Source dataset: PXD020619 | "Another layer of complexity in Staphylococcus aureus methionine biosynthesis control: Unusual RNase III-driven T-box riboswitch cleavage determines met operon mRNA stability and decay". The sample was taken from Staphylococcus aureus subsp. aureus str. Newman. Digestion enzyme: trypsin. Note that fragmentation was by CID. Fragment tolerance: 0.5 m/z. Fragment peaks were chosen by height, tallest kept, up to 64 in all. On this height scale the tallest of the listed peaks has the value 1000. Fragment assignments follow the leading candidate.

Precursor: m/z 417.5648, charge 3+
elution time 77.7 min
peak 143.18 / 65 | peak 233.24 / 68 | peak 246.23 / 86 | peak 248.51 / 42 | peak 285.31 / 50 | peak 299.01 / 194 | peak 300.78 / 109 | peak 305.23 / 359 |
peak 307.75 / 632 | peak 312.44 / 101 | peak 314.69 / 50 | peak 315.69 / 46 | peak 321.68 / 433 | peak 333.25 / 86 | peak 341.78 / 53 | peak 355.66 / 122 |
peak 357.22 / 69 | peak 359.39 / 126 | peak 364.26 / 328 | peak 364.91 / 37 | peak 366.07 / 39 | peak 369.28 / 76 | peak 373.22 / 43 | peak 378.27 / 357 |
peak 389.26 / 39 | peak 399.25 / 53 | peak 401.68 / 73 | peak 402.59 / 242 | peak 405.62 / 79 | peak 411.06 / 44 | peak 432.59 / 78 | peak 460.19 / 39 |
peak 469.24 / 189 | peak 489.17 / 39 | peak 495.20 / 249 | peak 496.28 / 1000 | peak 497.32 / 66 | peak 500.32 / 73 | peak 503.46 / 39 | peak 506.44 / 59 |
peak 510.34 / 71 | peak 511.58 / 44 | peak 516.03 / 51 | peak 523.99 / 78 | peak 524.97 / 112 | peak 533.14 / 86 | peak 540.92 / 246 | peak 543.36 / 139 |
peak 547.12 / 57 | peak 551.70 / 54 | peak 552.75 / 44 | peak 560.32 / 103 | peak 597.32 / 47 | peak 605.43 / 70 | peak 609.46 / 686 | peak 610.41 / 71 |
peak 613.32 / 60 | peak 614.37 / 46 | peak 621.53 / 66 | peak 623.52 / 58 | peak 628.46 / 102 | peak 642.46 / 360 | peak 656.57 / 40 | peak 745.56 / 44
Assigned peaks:
333.25  y2 +WK
496.28  y3 +Y
609.46  y4 +L
305.23  y4²⁺
540.92  y8²⁺
543.36  b4
642.46  b5 +V
321.68  b5²⁺
378.27  b6²⁺ +L
143.18  a1
497.32  y3 isotope
610.41  y4 isotope
Likeliest peptide: [Carbamidomethyl]-IKDEVLYWK, probability 70%